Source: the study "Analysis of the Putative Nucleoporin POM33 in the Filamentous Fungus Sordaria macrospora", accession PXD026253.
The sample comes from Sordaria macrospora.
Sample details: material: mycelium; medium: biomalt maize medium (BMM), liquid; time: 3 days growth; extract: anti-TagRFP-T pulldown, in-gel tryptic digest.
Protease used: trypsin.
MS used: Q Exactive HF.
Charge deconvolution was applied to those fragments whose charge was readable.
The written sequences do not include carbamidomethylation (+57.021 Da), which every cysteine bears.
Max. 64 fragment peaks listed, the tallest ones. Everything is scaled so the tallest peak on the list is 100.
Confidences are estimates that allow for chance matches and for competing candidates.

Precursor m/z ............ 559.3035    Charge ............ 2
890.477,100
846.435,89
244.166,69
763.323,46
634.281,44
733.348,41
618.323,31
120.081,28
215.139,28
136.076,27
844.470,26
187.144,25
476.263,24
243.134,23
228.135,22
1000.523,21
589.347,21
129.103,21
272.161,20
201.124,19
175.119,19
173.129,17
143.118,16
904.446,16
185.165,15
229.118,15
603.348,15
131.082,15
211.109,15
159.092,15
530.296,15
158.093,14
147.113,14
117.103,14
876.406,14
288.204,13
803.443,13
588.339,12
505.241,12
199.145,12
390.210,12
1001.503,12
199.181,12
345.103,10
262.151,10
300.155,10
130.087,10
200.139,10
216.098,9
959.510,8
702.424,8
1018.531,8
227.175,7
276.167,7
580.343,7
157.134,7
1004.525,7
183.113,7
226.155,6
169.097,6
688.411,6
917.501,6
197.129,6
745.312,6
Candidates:
1) VQSS[Formyl]VLGFPR (prob. 0.90)
Modified residues: formylation on S4
Chemical formula: C50H80N14O15
Calculated mass: 1116.5928 Da
Intensity explained: 33%
Backbone bonds with an ion: 8 of 9
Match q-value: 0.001
Source protein: 5-methyltetrahydropteroyltriglutamate--homocysteine S-methyltransferase (SMACR_05345, A0A8S8ZWH3)
Position in protein: 2-11
Precursor neutral mass: 1116.592 Da
Peaks accounted for:
890.477,100 = y8
846.435,89 = b8
244.166,69 = ?
763.323,46 = ?
634.281,44 = ?
733.348,41 = ?
618.323,31 = ?
120.081,28 = imm. F
215.139,28 = ?
136.076,27 = ?
844.470,26 = ?
187.144,25 = ?
476.263,24 = y4
243.134,23 = ?
228.135,22 = b2
1000.523,21 = y9-H2O
589.347,21 = y5
129.103,21 = ?
272.161,20 = ?
201.124,19 = ?
175.119,19 = y1
173.129,17 = ?
143.118,16 = ?
904.446,16 = ?
185.165,15 = ?
229.118,15 = ?
603.348,15 = ?
131.082,15 = ?
211.109,15 = b2-NH3
159.092,15 = ?
530.296,15 = ?
158.093,14 = y1-NH3
147.113,14 = ?
117.103,14 = ?
876.406,14 = ?
288.204,13 = ?
803.443,13 = y7
588.339,12 = ?
505.241,12 = ?
199.145,12 = ?
390.210,12 = ?
1001.503,12 = y9-NH3
199.181,12 = ?
345.103,10 = ?
262.151,10 = ?
300.155,10 = ?
130.087,10 = ?
200.139,10 = a2
216.098,9 = ?
959.510,8 = ?
702.424,8 = ?
1018.531,8 = y9
227.175,7 = ?
276.167,7 = ?
580.343,7 = ?
157.134,7 = ?
1004.525,7 = ?
183.113,7 = ?
226.155,6 = ?
169.097,6 = ?
688.411,6 = y6
917.501,6 = ?
197.129,6 = ?
745.312,6 = ?